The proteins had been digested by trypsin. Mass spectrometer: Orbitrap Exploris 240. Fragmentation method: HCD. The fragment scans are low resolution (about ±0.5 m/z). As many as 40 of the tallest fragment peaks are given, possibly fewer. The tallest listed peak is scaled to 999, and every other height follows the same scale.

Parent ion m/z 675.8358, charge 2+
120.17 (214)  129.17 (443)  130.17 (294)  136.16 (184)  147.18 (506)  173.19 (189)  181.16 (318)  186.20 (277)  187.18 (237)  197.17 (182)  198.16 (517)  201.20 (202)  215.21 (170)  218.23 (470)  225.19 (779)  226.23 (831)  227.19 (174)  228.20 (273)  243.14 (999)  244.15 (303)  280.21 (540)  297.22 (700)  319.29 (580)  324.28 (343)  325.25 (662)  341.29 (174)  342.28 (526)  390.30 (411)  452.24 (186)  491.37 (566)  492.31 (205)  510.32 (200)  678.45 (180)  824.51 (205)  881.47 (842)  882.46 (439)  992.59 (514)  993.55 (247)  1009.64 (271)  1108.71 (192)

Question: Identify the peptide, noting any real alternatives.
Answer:
* QNVQGFGETATAK (almost certain, 99%)

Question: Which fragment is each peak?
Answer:
mz,ion
147.18,y1 +K
218.23,y2 +A
319.29,y3 +T
390.30,y4 +A
491.37,y5 +T
824.51,y8 +FGE
881.47,y9 +G
1009.64,y10 +Q
1108.71,y11 +V
243.14,b2 +QN
342.28,b3 +V
129.17,y1-18
201.20,y2-17
225.19,b2-18
226.23,b2-17
324.28,b3-18
325.25,b3-17
452.24,b4-18
510.32,b5-17
215.21,a2
120.17,imm. F
492.31,y5 isotope
882.46,y9 isotope

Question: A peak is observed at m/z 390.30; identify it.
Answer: m/z 390.30 = y4; the last 4 residues (ATAK), charge 1+.

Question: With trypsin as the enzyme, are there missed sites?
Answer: Zero.

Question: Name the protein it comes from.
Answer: Immediate early response 3-interacting protein 1 (724829, A0A7M7FYQ2), residues 37 to 49.